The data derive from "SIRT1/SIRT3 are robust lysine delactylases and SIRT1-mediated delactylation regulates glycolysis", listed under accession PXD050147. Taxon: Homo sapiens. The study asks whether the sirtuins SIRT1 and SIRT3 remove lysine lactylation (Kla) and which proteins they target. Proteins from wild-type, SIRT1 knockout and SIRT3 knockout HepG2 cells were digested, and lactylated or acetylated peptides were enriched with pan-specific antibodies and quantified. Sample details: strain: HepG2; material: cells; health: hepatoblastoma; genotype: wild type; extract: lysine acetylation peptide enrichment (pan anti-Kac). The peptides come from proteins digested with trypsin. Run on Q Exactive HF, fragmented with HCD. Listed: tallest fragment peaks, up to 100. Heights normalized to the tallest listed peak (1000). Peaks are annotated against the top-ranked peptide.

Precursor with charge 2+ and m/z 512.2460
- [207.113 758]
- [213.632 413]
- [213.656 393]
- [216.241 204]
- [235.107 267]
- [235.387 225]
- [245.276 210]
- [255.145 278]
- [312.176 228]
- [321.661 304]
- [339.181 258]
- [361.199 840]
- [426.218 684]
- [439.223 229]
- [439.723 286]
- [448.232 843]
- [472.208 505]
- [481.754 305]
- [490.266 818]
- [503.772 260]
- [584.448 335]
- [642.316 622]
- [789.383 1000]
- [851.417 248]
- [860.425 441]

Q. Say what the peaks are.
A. 312.176 (y2 +HR), 472.208 (y3 +C[Carbamidomethyl]), 642.316 (y4 +K[Acetyl]), 321.661 (y4++), 789.383 (y5 +F), 860.425 (y6 +A), 235.107 (b2 +YA), 207.113 (a2)

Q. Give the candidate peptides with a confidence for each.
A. YAFK[Acetyl]C[Carbamidomethyl]HR, very high

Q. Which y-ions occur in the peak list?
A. y2, y3, y4, y5 and y6.

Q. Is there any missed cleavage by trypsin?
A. There are none.

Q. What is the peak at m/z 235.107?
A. That's b2 at m/z 235.107, in other words the first 2 residues (YA), charge 1+.